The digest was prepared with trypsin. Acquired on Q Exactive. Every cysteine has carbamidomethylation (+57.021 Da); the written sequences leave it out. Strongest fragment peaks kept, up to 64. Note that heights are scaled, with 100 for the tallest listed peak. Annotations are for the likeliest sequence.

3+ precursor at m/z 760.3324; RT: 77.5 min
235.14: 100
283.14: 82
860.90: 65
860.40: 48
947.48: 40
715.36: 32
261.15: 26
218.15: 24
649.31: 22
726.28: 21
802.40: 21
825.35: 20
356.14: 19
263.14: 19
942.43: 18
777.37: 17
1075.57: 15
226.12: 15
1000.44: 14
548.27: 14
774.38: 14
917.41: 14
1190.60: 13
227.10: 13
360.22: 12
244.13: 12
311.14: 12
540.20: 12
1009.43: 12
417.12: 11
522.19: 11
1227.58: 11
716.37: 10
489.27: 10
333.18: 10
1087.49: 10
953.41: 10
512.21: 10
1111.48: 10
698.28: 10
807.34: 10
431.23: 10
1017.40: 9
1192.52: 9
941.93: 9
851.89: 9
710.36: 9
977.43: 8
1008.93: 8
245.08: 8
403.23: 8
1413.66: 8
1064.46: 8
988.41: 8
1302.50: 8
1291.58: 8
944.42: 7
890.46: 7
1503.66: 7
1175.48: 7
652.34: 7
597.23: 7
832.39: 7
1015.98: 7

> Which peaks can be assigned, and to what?
261.15 y2+; 360.22 y3+; 489.27 y4+; 715.36 y6+; 802.40 y7+; 917.41 y8+; 1064.46 y9+; 1192.52 y10+; 1291.58 y11+; 944.42 y16++; 1008.93 y17++; 263.14 b2+; 988.41 b8+; 1087.49 b9+; 244.13 y2-NH3+; 1175.48 y10-NH3+; 1227.58 y11-CH4SO+; 1413.66 y12-CH4SO+; 1000.44 y17-NH3++; 235.14 a2+; 356.14 internal PEE; 1009.43 y17++ 13C

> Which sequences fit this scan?
YVEDASHWVQM(ox)DSPEEVNK (confidence 99%)

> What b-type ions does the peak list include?
b2, b8 and b9.